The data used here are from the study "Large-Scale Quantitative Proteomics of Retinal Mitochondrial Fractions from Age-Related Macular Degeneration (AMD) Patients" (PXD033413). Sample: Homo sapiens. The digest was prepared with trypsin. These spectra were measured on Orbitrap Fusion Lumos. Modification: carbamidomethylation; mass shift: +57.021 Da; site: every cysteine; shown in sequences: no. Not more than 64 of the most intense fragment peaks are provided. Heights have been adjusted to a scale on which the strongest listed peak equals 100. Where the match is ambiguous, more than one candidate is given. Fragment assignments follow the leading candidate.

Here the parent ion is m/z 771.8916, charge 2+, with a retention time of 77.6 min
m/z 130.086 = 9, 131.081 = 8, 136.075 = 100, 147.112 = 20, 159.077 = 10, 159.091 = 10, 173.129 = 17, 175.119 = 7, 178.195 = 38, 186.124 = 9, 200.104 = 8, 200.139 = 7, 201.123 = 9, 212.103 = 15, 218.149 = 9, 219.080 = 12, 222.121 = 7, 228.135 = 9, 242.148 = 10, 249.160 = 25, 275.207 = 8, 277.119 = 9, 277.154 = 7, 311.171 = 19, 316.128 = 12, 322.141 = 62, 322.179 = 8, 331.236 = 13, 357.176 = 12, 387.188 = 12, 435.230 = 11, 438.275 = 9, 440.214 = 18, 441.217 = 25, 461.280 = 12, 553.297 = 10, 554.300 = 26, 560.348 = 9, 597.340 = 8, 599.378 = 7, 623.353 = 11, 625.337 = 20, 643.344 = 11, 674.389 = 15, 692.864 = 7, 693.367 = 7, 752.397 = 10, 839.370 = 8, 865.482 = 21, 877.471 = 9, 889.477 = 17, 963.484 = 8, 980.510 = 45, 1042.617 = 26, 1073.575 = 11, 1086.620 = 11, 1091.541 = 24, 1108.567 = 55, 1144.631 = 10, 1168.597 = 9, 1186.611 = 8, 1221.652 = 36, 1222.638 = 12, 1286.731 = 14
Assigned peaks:
136.075	imm. Y
322.141	b3
1108.567	y9
980.510	y8
1221.652	y10
249.160	int YL-CO
1091.541	y9-NH3
865.482	y7
147.112	y1
357.176	int LQD
435.230	b4
623.353	y5
159.077	b2
752.397	y6
438.275	y3
130.086	y1-NH3
275.207	y2
963.484	y8-NH3
131.081	a2
277.154	int YL
692.864	y11++
693.367	y11++ isotope
Best hit: SAYLQDIENAYKK
Probability correct: 99%
Alternatives: n/a
Molecular formula: C69H107N17O23 | Matched intensity: 49% | Backbone bonds with an ion: 10 of 12 | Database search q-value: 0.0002 | Species: Homo sapiens | Specificity: one end was not made by the enzyme | Residues the ladder does not order: S1-A2, N9-A10